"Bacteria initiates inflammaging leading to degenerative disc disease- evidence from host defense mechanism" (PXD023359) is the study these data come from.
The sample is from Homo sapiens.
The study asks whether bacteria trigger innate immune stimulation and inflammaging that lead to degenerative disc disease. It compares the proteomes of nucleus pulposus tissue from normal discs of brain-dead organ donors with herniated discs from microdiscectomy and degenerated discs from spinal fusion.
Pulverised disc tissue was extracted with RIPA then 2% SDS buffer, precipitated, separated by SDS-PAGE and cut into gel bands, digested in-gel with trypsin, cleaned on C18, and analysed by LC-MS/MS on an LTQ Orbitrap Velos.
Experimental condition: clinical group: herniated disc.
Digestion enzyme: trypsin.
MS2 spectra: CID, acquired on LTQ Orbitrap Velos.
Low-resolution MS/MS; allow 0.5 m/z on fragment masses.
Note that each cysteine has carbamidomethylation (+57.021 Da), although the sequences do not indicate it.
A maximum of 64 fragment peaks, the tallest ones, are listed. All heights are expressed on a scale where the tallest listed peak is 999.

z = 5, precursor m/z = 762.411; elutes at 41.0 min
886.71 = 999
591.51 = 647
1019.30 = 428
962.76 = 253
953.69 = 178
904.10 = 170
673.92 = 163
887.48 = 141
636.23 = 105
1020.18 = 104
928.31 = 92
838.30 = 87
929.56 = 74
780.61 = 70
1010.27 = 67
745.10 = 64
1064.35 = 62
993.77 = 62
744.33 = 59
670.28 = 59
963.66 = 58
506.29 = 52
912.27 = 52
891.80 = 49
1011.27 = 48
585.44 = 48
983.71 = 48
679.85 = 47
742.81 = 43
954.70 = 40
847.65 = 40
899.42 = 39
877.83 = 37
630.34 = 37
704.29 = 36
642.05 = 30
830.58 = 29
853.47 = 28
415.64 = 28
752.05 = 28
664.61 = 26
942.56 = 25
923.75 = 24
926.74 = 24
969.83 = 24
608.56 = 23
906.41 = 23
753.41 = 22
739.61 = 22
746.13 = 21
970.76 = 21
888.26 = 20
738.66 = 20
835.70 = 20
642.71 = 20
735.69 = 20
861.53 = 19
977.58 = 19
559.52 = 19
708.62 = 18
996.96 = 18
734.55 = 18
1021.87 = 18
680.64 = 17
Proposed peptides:
  VPTAIHQLYLDSNKIETIPN[Deamidated]GYFKSFPNLAFIR	85%
Monoisotopic mass: 3807.0036 Da | Intensity explained: 42% | Cleavages seen: 4 of 32 | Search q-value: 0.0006
Peak annotations: y4 (506.29) | b17-H2O³⁺ (636.23) | b18-H2O³⁺ (673.92) | y7 (830.58) | y15²⁺ (886.71) | b17-H2O²⁺ (953.69) | b17²⁺ (962.76) | b18²⁺ (1019.30)